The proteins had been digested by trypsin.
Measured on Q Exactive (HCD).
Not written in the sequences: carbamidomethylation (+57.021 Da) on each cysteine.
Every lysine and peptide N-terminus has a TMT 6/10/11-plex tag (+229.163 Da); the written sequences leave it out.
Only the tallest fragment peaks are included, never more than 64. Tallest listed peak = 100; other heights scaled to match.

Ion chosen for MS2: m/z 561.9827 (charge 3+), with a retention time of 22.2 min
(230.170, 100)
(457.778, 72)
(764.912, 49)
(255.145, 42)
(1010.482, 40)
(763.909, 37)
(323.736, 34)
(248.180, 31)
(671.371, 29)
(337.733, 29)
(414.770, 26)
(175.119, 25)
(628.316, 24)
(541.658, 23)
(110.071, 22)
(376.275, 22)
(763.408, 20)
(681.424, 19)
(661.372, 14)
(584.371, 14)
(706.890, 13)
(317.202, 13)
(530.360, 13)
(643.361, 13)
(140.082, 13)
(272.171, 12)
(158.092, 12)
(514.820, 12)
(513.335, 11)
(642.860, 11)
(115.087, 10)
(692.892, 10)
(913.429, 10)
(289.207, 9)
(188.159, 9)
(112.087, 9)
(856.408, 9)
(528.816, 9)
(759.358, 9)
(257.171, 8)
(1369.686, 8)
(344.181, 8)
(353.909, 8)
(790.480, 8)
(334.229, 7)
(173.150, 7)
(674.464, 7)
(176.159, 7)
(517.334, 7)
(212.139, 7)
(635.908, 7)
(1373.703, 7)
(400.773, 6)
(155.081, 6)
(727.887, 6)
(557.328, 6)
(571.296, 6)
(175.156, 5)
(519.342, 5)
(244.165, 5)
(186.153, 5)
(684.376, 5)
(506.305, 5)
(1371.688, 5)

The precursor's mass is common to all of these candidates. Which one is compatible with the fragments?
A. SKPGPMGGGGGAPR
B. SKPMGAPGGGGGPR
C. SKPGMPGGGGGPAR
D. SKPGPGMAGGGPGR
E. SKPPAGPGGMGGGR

Option A.

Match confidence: confident, 99%
Explained peaks:
- 175.119: y1 +R
- 272.171: y2 +P
- 571.296: y7
- 628.316: y8 +G
- 759.358: y9 +M
- 856.408: y10 +P
- 913.429: y11 +G
- 1010.482: y12 +P
- 684.376: y13^2 +K
- 317.202: b1 +S
- 674.464: b2 +K
- 337.733: b2^2
- 414.770: b4^2 +PG
- 528.816: b6^2 +PM
- 557.328: b7^2 +G
- 642.860: b10^2 +GGG
- 671.371: b11^2 +G
- 706.890: b12^2 +A
- 158.092: y1-17
- 255.145: y2-17
- 289.207: a1
- 112.087: imm(R-17)
- 230.170: whole tag
- 643.361: b10^2 isotope